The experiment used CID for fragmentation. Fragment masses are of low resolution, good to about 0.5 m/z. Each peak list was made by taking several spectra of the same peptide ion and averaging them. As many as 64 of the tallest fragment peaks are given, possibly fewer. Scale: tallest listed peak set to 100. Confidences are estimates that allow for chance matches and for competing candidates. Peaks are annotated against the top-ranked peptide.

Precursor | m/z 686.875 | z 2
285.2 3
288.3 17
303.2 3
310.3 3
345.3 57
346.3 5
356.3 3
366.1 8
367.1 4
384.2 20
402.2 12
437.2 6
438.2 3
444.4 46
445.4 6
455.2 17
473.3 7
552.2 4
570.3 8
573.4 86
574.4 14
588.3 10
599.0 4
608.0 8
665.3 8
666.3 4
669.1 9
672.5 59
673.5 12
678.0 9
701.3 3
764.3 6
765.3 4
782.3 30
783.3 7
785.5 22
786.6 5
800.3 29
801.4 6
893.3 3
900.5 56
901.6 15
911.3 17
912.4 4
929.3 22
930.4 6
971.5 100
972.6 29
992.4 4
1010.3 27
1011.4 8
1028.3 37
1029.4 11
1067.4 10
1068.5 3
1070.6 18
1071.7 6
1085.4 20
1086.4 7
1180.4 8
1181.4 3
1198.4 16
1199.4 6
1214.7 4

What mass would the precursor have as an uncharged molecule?
Computed: 1371.735 Da. Method: (m/z − 1.00728) × 2.

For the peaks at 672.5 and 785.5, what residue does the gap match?
The residue mass of leucine or isoleucine (L/I) is 113.1, which matches the gap of 113.0.

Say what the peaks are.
{"y2 +IR": 288.3, "y3 +G": 345.3, "y4 +V": 444.4, "y5 +E": 573.4, "y6 +V": 672.5, "y7 +L": 785.5, "y8 +D": 900.5, "y9 +A": 971.5, "y10 +V": 1070.6, "y12 +GS": 1214.7, "y12²⁺": 608.0, "b4": 303.2, "b5 +V": 402.2, "b6 +A": 473.3, "b7 +D": 588.3, "b8 +L": 701.3, "b9 +V": 800.3, "b10 +E": 929.3, "b11 +V": 1028.3, "b12 +G": 1085.4, "b13 +I": 1198.4, "b4-H2O": 285.2, "b5-H2O": 384.2, "b6-H2O": 455.2, "b9-H2O": 782.3, "b10-H2O": 911.3, "b12-H2O": 1067.4, "b7-H2O or y11-H2O²⁺": 570.3, "p-H2O²⁺": 678.0, "y4 M+1": 445.4, "y5 M+1": 574.4, "y6 M+1": 673.5, "b9-H2O M+1": 783.3, "y7 M+1": 786.6, "b9 M+1": 801.4, "y8 M+1": 901.6, "b10-H2O M+1": 912.4, "b10 M+1": 930.4, "y9 M+1": 972.6, "b11 M+1": 1029.4, "b12-H2O M+1": 1068.5, "y10 M+1": 1071.7, "b12 M+1": 1086.4, "b13 M+1": 1199.4}

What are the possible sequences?
#1 SAGSVADLVEVGIR (99%)